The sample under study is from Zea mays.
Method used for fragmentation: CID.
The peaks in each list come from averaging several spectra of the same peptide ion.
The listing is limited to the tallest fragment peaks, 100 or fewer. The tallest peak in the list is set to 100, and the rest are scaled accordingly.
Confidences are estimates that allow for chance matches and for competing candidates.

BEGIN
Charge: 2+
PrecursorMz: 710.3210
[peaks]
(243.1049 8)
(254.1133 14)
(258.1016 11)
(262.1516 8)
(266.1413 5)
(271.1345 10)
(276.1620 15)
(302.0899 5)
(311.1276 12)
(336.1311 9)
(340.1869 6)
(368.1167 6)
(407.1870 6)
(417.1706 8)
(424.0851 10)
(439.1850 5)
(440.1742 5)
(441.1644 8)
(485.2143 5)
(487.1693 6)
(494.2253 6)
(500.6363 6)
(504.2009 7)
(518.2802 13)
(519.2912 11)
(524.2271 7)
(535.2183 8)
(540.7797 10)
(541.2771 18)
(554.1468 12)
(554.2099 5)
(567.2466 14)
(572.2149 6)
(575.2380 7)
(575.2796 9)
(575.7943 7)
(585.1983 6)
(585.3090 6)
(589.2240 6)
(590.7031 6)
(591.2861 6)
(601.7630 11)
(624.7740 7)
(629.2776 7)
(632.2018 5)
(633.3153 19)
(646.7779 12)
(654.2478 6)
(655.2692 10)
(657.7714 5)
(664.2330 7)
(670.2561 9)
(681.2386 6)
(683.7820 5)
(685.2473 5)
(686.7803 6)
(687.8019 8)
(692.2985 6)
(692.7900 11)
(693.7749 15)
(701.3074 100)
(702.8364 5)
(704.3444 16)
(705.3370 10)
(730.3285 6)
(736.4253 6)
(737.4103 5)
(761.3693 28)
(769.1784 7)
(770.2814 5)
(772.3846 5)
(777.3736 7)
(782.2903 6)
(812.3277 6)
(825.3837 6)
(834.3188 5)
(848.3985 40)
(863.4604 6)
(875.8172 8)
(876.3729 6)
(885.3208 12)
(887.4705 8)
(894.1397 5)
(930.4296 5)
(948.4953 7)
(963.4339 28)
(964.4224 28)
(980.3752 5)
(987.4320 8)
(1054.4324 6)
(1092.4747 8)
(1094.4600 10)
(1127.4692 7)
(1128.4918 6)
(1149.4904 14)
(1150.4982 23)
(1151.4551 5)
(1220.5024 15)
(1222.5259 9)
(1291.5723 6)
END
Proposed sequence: QAAGEDSGADLETR
Probability: 0.99
Also possible: none found
Mods: none | Formula: C55H90N18O26 | Calculated mass: 1418.6274 Da | Matched intensity: 46%
Annotated peaks: 254.1133 -> b3-NH3, 258.1016 -> internal AGE, 271.1345 -> b3, 276.1620 -> y2, 302.0899 -> internal GED, 311.1276 -> b4-NH3, 439.1850 -> b5-H2O, 440.1742 -> b5-NH3, 518.2802 -> y4, 554.2099 -> b6-H2O, 572.2149 -> b6, 575.2380 -> y11++, 601.7630 -> y12-H2O++, 633.3153 -> y5, 701.3074 -> precursor-H2O++, 704.3444 -> y6, 705.3370 -> y6 isotope, 761.3693 -> y7, 770.2814 -> b9-NH3, 848.3985 -> y8, 885.3208 -> b10-NH3, 963.4339 -> y9, 964.4224 -> y9 isotope, 1092.4747 -> y10, 1127.4692 -> b12-NH3, 1149.4904 -> y11, 1220.5024 -> y12, 1291.5723 -> y13